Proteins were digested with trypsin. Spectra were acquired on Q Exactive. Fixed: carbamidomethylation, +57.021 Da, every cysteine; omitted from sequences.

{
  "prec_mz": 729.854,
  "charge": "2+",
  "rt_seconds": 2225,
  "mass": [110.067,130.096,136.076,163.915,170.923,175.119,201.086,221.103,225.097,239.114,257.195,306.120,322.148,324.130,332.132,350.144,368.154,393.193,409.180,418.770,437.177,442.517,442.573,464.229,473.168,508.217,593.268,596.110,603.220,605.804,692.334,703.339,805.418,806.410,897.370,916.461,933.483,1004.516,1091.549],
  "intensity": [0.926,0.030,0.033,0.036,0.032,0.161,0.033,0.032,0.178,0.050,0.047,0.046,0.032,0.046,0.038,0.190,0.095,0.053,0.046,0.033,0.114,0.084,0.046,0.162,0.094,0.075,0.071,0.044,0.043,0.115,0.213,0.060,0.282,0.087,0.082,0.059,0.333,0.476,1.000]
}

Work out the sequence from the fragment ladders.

The 2+ precursor at m/z 729.854 corresponds to a neutral mass of 1457.693 Da.

y ladder (C-terminus first), start = water + proton (19.018):
y1 175.119: +156.101 = R
y3 393.193: +218.074 = possibly A + M(+15.99), or M + S (order not shown)
y4 464.229: +71.036 = A
y5 593.268: +129.039 = E
y6 692.334: +99.066 = V
y7 805.418: +113.084 = L/I
y8 933.483: +128.065 = Q
y9 1004.516: +71.033 = A
y10 1091.549: +87.033 = S
The whole peptide (MH+) lies 367.15 above the last y ion, matching unidentified residues

Together the steps give <gap 367.15>SAQLVEA<gap 218.074>R, with each open stretch written as its mass. Read L as L or I.

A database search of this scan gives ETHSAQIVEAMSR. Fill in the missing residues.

ETH weighs 367.149, for the gap of 367.15.
MS weighs 218.073, for the gap of 218.074.
Calculated mass 1457.693 Da; observed 1457.693 Da.

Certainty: very strong, 99%
What each peak is: 175.119 = y1; 201.086 = int. EA; 221.103 = int. TH-H2O; 225.097 = int. HS; 239.114 = int. TH; 350.144 = b3-H2O; 368.154 = b3; 393.193 = y3; 437.177 = b4-H2O; 464.229 = y4; 508.217 = b5-H2O; 593.268 = y5; 605.804 = y11-H2O++; 692.334 = y6; 805.418 = y7; 916.461 = y8-NH3; 933.483 = y8; 1004.516 = y9; 1091.549 = y10